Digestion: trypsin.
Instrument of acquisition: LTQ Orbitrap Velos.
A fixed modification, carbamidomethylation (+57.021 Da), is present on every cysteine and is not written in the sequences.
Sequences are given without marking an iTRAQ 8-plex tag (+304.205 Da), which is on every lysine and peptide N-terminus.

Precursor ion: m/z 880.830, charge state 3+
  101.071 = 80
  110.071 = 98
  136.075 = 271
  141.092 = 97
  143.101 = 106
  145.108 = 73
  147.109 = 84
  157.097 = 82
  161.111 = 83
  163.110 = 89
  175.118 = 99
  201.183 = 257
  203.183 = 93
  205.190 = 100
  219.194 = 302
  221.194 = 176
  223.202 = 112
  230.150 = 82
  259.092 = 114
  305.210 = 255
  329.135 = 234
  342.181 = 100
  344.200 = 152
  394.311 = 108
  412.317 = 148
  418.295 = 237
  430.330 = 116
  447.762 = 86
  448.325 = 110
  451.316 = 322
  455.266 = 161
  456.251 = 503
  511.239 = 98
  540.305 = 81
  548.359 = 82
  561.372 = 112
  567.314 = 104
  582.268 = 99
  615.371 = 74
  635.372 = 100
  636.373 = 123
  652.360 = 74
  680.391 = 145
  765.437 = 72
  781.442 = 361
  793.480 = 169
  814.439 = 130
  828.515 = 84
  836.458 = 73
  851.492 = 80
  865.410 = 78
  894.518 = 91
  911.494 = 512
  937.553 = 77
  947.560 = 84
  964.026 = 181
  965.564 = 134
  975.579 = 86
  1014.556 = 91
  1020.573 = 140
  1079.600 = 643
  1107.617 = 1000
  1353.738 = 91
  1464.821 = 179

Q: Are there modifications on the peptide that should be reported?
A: The answer is no.

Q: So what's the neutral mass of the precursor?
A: 2639.468 Da, from (m/z − 1.00728) × 3.

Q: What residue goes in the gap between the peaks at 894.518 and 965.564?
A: Measured gap 71.046 versus residue mass 71.037: a match to alanine (A).

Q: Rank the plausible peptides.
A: FDLITANPPFLPVPPEITQAR (prob. 99%)

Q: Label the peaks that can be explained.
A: 101.071 (imm. Q), 175.118 (y1), 305.210 (whole tag), 342.181 (internal PPF), 455.266 (internal PPFL), 456.251 (y8++), 567.314 (b2), 680.391 (b3), 781.442 (y14++), 793.480 (b4), 814.439 (y7), 894.518 (b5), 911.494 (y8), 947.560 (b6-H2O), 965.564 (b6), 1079.600 (b7), 1107.617 (y10), 1464.821 (y13)

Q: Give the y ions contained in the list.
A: y1, y7, y8, y10, y13 and y14.